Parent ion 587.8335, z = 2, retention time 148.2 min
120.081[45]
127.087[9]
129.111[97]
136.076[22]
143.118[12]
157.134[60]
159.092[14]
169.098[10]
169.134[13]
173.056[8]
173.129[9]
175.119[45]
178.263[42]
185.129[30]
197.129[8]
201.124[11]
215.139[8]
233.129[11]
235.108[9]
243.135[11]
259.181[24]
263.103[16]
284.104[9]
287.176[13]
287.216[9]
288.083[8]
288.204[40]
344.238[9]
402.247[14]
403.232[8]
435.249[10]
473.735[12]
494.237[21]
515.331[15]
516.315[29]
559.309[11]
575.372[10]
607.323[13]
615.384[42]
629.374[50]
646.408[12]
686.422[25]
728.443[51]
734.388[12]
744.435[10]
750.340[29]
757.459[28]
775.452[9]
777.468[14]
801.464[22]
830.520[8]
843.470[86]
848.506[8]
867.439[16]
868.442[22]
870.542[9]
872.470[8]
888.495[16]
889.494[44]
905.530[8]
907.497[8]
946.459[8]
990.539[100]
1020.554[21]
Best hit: ALFDVNLNIR
Probability: 99%
Elemental formula: C53H87N15O15; Explained intensity: 38%; Backbone bonds with an ion: 8 of 9; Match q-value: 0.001; Protein: Phosphate import ATP-binding protein PstB (pstB, Q2KCV5); Species: Rhizobium etli; Measured neutral mass: 1173.652 Da
Fragment annotation: 990.539 -> y8+ | 843.470 -> y7+ | 157.134 -> a2+ | 728.443 -> y6+ | 629.374 -> y5+ | 175.119 -> y1+ | 120.081 -> imm F | 288.204 -> y2+ | 185.129 -> b2+ | 515.331 -> y4+ | 402.247 -> y3+

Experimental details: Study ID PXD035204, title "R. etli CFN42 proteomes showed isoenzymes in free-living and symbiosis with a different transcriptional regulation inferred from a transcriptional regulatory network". Sample origin: Rhizobium etli CFN 42. The sample: strain: CFN42; material: free-living cells; setting: free-living culture; time: 6 h growth; medium: minimal medium with ammonium chloride and succinate. Digestion of the proteins employed trypsin. Precursors were fragmented using HCD; instrument: LTQ.